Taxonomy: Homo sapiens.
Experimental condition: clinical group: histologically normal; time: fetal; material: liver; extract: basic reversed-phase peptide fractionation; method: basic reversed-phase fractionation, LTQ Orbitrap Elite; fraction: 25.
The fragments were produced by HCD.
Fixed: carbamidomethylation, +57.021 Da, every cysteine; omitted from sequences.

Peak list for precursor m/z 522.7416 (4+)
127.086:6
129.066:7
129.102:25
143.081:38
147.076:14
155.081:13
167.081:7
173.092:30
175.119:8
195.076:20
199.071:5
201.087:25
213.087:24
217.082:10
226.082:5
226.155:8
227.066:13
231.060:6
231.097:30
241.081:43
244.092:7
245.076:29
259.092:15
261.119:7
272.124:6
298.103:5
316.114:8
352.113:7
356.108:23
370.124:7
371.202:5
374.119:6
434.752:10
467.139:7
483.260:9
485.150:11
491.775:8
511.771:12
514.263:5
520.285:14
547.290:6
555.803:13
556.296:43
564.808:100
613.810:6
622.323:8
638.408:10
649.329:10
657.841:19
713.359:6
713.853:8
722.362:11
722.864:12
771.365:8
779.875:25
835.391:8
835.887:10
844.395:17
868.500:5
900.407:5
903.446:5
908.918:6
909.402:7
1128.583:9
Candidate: AAEEEDEADPKRQKTENGA (prob. 0.99)
PTMs: none
Theoretical neutral mass: 2086.9403 Da
Mass error: -1.4 ppm
Backbone bonds with an ion: 10 of 18
Source protein: Parathymosin (PTMS, P20962)
Location: 82-100
Taxon: Homo sapiens
Measured neutral mass: 2086.937 Da
Stretches of unproven order: P10-E16, G18-A19
Annotation:
- y2 +GA, 147.076
- y3 +N, 261.119
- y10^2+, 564.808
- y11^2+ +D, 622.323
- y12^2+ +A, 657.841
- y13^2+ +E, 722.362
- y14^2+ +D, 779.875
- y15^2+ +E, 844.395
- y16^2+ +E, 908.918
- b2 +AA, 143.081
- b3 +E, 272.124
- y2-H2O, 129.066
- y3-NH3, 244.092
- y10-H2O^2+, 555.803
- y10-NH3^2+, 556.296
- y11-NH3^2+, 613.810
- y12-NH3^2+, 649.329
- y13-H2O^2+, 713.359
- y13-NH3^2+, 713.853
- y14-NH3^2+, 771.365
- y15-H2O^2+, 835.391
- y15-NH3^2+, 835.887
- y16-NH3^2+, 900.407
- AE-CO internal, 173.092
- AE internal, 201.087
- DP internal, 213.087
- ED-CO internal, 217.082
- PK internal, 226.155
- ED-H2O internal, 227.066
- TE internal, 231.097
- EE-H2O internal, 241.081
- ED internal, 245.076
- EE internal, 259.092
- DEA-H2O internal, 298.103
- DEA internal, 316.114
- EED-H2O internal, 356.108
- EED internal, 374.119
- PKRQK internal, 638.408
- y13^2+ M+1, 722.864